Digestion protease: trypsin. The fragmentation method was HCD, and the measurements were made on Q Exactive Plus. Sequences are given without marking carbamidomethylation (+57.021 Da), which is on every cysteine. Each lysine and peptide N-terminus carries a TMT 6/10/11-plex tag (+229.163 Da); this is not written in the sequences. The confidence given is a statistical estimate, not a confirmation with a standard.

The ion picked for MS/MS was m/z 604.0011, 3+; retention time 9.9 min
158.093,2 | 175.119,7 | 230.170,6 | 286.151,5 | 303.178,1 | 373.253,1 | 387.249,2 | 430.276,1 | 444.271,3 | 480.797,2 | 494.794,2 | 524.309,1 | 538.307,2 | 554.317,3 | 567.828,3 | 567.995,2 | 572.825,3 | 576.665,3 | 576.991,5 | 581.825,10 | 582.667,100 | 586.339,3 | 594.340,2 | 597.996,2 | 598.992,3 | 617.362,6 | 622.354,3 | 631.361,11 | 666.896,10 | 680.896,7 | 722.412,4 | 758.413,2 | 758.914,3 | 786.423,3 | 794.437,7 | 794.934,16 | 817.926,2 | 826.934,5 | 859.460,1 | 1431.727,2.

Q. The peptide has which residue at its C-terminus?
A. It is arginine (R).

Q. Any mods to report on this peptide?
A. Yes, the peptide has oxidation on M10.

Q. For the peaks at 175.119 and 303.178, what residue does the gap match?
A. Difference 128.059, in line with glutamine (Q) (residue mass 128.059).

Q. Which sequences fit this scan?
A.
1) GKENTSSVVM(ox)QR, 99%

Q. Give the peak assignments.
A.
- 582.667: p-CH4SO^3
- 631.361: b8^2
- 581.825: b7^2
- 175.119: y1
- 680.896: b9^2
- 230.170: whole tag
- 286.151: y2-NH3
- 444.271: b4^2
- 572.825: b7-H2O^2
- 622.354: b8-H2O^2
- 387.249: b3^2
- 494.794: b5^2
- 597.996: p-H2O^3
- 538.307: b6^2
- 158.093: y1-NH3
- 758.413: y7-CH4SO
- 859.460: y8-CH4SO
- 303.178: y2

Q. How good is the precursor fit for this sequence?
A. The theoretical m/z is 604.0013, which gives an error of -0.3 ppm.

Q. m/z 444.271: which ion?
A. For m/z 444.271, the assignment is b4^2: the first 4 residues (GKEN), charge 2+.

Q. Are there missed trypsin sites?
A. The chain stayed uncut after K2, which makes 1.